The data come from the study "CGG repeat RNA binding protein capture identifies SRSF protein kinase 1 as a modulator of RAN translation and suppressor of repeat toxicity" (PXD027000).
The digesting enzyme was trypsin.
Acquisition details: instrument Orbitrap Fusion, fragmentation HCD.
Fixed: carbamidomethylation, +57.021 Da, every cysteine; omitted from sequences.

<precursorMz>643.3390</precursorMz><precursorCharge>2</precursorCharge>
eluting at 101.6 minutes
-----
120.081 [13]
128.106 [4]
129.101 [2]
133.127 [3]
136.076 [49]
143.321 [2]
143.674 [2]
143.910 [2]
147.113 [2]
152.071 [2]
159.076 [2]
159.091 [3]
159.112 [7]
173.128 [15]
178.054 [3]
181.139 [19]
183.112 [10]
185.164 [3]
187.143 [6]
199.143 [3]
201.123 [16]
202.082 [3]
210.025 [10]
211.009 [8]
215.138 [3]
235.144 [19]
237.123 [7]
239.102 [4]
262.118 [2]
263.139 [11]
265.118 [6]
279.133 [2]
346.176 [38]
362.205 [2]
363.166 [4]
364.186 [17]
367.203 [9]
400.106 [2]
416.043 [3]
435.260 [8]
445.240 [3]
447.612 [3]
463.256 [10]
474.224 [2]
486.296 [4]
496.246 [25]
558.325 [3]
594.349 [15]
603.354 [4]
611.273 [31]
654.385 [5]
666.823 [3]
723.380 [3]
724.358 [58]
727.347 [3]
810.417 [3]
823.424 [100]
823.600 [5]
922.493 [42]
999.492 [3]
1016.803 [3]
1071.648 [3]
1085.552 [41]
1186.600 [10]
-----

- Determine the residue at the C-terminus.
  Arginine, written R.

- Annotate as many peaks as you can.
  136.08 (Y immonium), 173.13 (a2), 181.14 (y1), 183.11 (b2-H2O), 199.14 (int. VV), 201.12 (b2), 235.14 (int. YV-CO), 237.12 (int. TY-CO), 263.14 (int. YV), 265.12 (int. TY), 346.18 (b3-H2O), 362.21 (int. YVV), 364.19 (b3), 367.20 (y3), 435.26 (a4), 445.24 (b4-H2O), 463.26 (b4), 496.25 (y4), 611.27 (y5), 724.36 (y6), 823.42 (y7), 922.49 (y8), 1085.55 (y9), 1186.60 (y10)

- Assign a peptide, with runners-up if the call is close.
  VTYVVLDEADR[Label:13C(6)]
Assignment confidence: secure, 99%

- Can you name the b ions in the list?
  b2, b3 and b4.

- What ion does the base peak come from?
  m/z 823.424: y7, the last 7 residues (VLDEADR), charge 1+.

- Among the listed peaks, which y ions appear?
  y1, y3, y4, y5, y6, y7, y8, y9 and y10.

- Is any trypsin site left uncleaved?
  There are none.